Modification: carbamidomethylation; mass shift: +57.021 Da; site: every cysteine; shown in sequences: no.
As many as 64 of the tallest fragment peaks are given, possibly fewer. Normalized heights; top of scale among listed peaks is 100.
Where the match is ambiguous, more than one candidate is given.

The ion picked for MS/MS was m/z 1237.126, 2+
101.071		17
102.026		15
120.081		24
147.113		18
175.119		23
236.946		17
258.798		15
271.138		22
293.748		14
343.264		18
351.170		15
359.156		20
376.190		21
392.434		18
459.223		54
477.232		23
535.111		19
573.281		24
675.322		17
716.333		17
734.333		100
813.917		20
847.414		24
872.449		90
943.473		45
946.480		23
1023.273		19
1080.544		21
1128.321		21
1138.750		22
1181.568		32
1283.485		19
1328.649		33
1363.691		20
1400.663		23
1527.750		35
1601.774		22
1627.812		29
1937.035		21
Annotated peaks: 175.119 [y1 +R] | 872.449 [y8] | 943.473 [y9 +A] | 1080.544 [y10 +H] | 1181.568 [y11 +T] | 1328.649 [y12 +F] | 1527.750 [y14 +QA] | 813.917 [y15^2+ +V] | 376.190 [b3 +[Formyl]-VFT] | 477.232 [b4 +T] | 734.333 [b6 +QE] | 847.414 [b7 +L] | 946.480 [b8 +V] | 1601.774 [b14] | 459.223 [b4-18] | 716.333 [b6-18] | 359.156 [TQE internal] | 101.071 [imm. Q] | 120.081 [imm. F]
Call: [Formyl]-VFTTQELVQAFTHAPATLEADR - probable, 90%
Elemental formula: C110H169N29O36
Monoisotopic mass: 2472.2285 Da
Explained intensity: 62%
Source protein: Activator of 90 kDa heat shock protein ATPase homolog 1 (AHSA1, O95433)
Taxon: Homo sapiens
Precursor neutral mass: 2472.237 Da
Residues whose order the peaks leave open: V1-T3, Q5-E6, Q9-A10, P15-D21

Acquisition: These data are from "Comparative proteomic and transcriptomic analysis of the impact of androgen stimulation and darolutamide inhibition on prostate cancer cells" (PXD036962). Sample: Homo sapiens. For digestion, trypsin was used. The instrument in this experiment was Q Exactive Plus; ions were fragmented by HCD.